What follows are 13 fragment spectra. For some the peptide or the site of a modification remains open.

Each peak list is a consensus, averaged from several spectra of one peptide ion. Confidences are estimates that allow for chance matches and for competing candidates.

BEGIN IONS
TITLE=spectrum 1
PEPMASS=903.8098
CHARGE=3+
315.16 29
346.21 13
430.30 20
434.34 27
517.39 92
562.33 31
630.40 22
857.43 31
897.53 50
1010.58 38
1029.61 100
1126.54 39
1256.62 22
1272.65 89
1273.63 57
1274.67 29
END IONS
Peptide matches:
1. DKL[Label:13C(6)]AQFTSLQADLENGVNLEQTIR | probable, 90%
Fragment matches:
- 346.21: b3-NH3
- 434.34: b4
- 517.39: y4
- 562.33: b5
- 897.53: b8
- 1010.58: b9
- 1029.61: y9
- 1272.65: y11
- 1273.63: y11 13C

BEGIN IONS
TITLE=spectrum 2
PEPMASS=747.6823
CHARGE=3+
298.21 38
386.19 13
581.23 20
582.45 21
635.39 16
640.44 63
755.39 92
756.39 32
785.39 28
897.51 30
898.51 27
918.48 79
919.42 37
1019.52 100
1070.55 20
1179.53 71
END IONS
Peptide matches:
1. DAEGNITTIFC[Carbamidomethyl]TYDADTL[Label:13C(6)]SK | probable, 90%
Fragment matches:
- 298.21: b3-H2O
- 581.23: y10-H2O 2+
- 640.44: y6
- 755.39: y7
- 756.39: y7 13C
- 785.39: b8-NH3
- 897.51: b9-H2O
- 918.48: y8
- 919.42: y8 13C
- 1019.52: y9
- 1179.53: y10

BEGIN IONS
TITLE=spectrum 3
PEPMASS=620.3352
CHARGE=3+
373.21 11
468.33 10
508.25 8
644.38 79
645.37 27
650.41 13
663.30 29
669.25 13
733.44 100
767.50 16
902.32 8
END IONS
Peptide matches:
1. PQIDTLVFSITPDASVR | uncertain, 60%
2. anything else | uncertain, 40%
Fragment matches:
- 373.21: y7 2+
- 644.38: y6
- 645.37: y6 13C
- 650.41: b6-H2O
- 767.50: b7

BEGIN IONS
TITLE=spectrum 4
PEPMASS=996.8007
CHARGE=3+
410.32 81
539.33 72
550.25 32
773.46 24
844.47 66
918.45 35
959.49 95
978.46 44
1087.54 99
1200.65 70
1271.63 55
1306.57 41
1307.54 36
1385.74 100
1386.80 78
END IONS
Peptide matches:
1. MAAPVGDDVYGDDPTVNALQDYAAEL[Label:13C(6)]SGK | probable, 90%
Fragment matches:
- 410.32: y4
- 539.33: y5
- 844.47: y8
- 959.49: y9
- 1087.54: y10
- 1200.65: y11
- 1271.63: y12
- 1306.57: b13
- 1307.54: b13 13C
- 1385.74: y13
- 1386.80: y13 13C

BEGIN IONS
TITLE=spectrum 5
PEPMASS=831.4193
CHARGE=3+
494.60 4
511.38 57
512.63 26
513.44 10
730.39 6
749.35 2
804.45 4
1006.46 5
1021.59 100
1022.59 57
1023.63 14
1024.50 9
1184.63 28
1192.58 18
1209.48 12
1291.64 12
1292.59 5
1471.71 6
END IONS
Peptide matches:
1. QLGHEVTGSDANVYPPMSTL[Label:13C(6)]LEK | uncertain, 60%
2. anything else | uncertain, 40%
Fragment matches:
- 511.38: y9 2+
- 512.63: b10 2+
- 804.45: b8-H2O
- 1006.46: b10-H2O
- 1021.59: y9
- 1022.59: y9 13C
- 1184.63: y10
- 1192.58: b12-NH3
- 1209.48: b12
- 1291.64: b13-NH3
- 1292.59: b13-NH3 13C
- 1471.71: b14

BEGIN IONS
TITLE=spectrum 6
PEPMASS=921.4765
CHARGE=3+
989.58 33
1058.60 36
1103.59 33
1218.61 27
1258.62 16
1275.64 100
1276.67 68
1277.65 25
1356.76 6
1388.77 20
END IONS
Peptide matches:
1. KL[Label:13C(6)]PEDTPVTAQTSIGDNGEIVESTVR | uncertain, 60%
2. anything else | uncertain, 40%
Fragment matches:
- 989.58: y9
- 1058.60: b10
- 1103.59: y10
- 1218.61: y11
- 1275.64: y12
- 1276.67: y12 13C
- 1356.76: b13-H2O
- 1388.77: y13

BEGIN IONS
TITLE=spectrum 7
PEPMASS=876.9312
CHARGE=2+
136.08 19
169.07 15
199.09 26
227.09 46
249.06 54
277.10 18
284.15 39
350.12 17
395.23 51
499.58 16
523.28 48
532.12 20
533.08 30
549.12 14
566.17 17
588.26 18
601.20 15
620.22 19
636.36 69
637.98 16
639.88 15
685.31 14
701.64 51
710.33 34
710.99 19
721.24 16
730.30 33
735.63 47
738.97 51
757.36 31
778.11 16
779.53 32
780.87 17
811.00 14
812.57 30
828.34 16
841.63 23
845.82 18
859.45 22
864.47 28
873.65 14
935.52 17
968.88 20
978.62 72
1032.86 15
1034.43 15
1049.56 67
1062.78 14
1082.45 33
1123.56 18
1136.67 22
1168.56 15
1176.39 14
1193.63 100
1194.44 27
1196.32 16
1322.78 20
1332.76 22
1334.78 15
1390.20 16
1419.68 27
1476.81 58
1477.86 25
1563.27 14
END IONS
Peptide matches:
1. LYGPEGSANEVLQGYR | secure, 99%
Fragment matches:
- 136.08: imm Y
- 249.06: a2
- 277.10: b2
- 395.23: y3
- 523.28: y4
- 636.36: y5
- 710.33: y13 2+
- 735.63: y6
- 738.97: y14 2+
- 757.36: b8-H2O
- 864.47: y7
- 978.62: y8
- 1049.56: y9
- 1136.67: y10
- 1193.63: y11
- 1194.44: y11 13C
- 1322.78: y12
- 1419.68: y13
- 1476.81: y14
- 1477.86: y14 13C

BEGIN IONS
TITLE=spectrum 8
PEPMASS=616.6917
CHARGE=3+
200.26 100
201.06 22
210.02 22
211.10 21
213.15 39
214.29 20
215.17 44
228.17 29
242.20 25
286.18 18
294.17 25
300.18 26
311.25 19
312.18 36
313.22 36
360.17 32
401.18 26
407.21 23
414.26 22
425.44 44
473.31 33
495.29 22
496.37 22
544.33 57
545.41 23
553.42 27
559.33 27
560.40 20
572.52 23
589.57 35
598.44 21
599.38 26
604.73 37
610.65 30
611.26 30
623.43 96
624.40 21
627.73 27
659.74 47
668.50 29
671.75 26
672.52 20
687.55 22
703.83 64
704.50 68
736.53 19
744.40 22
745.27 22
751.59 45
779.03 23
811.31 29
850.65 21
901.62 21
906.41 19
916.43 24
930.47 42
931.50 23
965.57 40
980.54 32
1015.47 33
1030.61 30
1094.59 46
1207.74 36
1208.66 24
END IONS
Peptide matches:
1. QVTIAQLEDVKPL[Label:13C(6)]LM[Oxidation]K | secure, 99%
Fragment matches:
- 200.26: a2
- 228.17: b2
- 294.17: y2
- 311.25: b3-H2O
- 312.18: y5 2+ or b3-NH3
- 407.21: y3
- 414.26: a4
- 495.29: b5-H2O
- 604.73: y10 2+
- 610.65: p-H2O 3+
- 623.43: y5
- 668.50: y11 2+
- 703.83: y12 2+
- 736.53: b7-H2O
- 751.59: y6
- 811.31: y14 2+
- 850.65: y7
- 965.57: y8
- 1094.59: y9
- 1207.74: y10
- 1208.66: y10 13C

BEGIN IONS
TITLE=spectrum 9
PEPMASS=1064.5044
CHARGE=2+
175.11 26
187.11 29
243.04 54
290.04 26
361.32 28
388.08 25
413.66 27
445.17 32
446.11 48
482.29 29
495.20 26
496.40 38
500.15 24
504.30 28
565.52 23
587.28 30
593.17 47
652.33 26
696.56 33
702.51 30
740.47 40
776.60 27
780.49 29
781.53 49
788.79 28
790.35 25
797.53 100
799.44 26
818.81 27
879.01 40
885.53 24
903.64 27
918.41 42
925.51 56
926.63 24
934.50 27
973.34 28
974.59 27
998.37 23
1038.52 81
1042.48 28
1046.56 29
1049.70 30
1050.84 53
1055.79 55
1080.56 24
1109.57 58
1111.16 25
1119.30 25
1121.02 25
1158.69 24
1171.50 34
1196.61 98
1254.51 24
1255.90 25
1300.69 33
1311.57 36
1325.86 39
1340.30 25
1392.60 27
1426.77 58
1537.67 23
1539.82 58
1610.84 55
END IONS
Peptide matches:
1. GLTN[Deamidated]MALDDSALQGFFGVDR | secure, 99%
Fragment matches:
- 175.11: y1
- 290.04: y2
- 446.11: y4
- 500.15: b5-H2O
- 593.17: y5
- 702.51: b7
- 740.47: y6
- 780.49: y7-NH3
- 797.53: y7
- 799.44: b8-H2O
- 925.51: y8
- 926.63: y8 13C
- 1038.52: y9
- 1055.79: p-H2O 2+
- 1109.57: y10
- 1196.61: y11
- 1311.57: y12
- 1426.77: y13
- 1539.82: y14
- 1610.84: y15

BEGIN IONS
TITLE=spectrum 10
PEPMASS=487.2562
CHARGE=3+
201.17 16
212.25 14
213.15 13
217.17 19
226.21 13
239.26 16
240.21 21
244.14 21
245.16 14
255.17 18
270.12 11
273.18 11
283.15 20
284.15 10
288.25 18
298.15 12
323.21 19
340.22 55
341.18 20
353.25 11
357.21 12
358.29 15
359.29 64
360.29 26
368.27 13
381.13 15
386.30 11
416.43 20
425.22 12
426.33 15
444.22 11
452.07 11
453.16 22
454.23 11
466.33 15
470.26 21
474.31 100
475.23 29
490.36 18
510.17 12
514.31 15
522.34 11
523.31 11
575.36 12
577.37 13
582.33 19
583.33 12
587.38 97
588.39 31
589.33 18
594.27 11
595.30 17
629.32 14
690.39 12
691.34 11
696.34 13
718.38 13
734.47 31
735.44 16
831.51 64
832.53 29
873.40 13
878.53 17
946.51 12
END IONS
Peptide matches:
1. GQSLQDPFLN[Deamidated]ALR | secure, 99%
Fragment matches:
- 255.17: b3-H2O
- 273.18: b3
- 288.25: y2
- 358.29: a4
- 359.29: y3
- 386.30: b4
- 416.43: y7 2+
- 474.31: y4
- 475.23: y4 13C
- 514.31: b5
- 587.38: y5
- 588.39: y5 13C
- 594.27: y10 2+
- 629.32: b6
- 734.47: y6
- 735.44: y6 13C
- 831.51: y7
- 832.53: y7 13C
- 873.40: b8
- 946.51: y8

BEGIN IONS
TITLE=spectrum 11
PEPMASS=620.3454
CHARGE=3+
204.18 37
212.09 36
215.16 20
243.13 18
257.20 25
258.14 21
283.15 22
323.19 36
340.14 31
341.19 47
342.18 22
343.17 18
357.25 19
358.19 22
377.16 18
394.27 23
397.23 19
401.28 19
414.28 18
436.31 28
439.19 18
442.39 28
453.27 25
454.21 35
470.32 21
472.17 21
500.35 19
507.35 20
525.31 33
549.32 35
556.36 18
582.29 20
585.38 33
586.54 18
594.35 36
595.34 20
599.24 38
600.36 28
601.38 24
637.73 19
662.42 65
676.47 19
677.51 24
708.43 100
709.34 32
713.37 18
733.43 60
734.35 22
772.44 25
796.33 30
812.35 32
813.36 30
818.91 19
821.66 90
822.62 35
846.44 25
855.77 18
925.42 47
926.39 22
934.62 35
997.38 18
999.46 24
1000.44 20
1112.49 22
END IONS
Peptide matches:
1. IADGIDPNELLNSL[Label:13C(6)]AAVK | secure, 99%
Fragment matches:
- 357.25: b4
- 454.21: b9-H2O 2+
- 470.32: b5
- 507.35: y5
- 585.38: b6
- 594.35: y6
- 637.73: y12 2+
- 708.43: y7
- 709.34: y7 13C
- 796.33: b8
- 821.66: y8
- 822.62: y8 13C
- 925.42: b9
- 926.39: b9 13C
- 934.62: y9

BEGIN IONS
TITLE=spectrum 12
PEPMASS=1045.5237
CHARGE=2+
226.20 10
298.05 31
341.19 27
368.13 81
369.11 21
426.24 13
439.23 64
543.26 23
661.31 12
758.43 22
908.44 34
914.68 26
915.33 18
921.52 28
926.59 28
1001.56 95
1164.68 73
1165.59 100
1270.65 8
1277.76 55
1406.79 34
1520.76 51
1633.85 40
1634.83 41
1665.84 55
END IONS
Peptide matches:
1. EGQAALDQLYSQLSNLDPK | probable, 90%
Fragment matches:
- 226.20: y2-H2O
- 298.05: b3-NH3
- 341.19: y3-H2O
- 368.13: b4-H2O
- 439.23: b5-H2O
- 908.44: b9-H2O
- 914.68: y8
- 926.59: b9
- 1001.56: y9
- 1164.68: y10
- 1277.76: y11
- 1520.76: y13
- 1633.85: y14
- 1634.83: y14 13C

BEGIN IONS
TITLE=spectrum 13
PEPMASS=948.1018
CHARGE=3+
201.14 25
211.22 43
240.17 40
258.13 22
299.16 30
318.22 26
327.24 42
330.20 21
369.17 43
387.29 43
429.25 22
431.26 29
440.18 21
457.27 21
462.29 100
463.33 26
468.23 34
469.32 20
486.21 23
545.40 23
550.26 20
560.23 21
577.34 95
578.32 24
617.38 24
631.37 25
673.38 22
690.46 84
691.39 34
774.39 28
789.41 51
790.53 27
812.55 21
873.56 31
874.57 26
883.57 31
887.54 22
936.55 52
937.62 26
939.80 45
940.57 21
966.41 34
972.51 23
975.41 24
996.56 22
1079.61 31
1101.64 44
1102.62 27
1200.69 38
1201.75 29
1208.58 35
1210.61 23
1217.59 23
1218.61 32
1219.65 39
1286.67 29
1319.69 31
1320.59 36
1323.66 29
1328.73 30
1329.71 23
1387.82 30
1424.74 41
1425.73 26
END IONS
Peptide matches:
1. E[Glu->pyro-Glu]QEVYM[Oxidation]GEIPLMTDNGTFVIN[Deamidated]GTER | probable, 95%
2. E[Glu->pyro-Glu]QEVYMGEIPLM[Oxidation]TDNGTFVIN[Deamidated]GTER | outside chance, 5%
Fragment matches for the first candidate:
- 240.17: b2
- 369.17: b3
- 462.29: y4
- 463.33: y4 13C
- 468.23: b4
- 560.23: y5-NH3
- 577.34: y5
- 578.32: y5 13C
- 631.37: b5
- 673.38: y6-NH3
- 690.46: y6
- 691.39: y6 13C
- 789.41: y7
- 790.53: y7 13C
- 883.57: y16 2+
- 936.55: y8
- 937.62: y8 13C
- 939.80: y17 2+
- 1208.58: y11
- 1210.61: b22-H2O 2+
- 1219.65: b22 2+
- 1323.66: y12
- 1424.74: y13
- 1425.73: y13 13C

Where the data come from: The origin of the sample is Escherichia coli. These are HCD spectra. The fragment scans are low resolution (about ±0.5 m/z).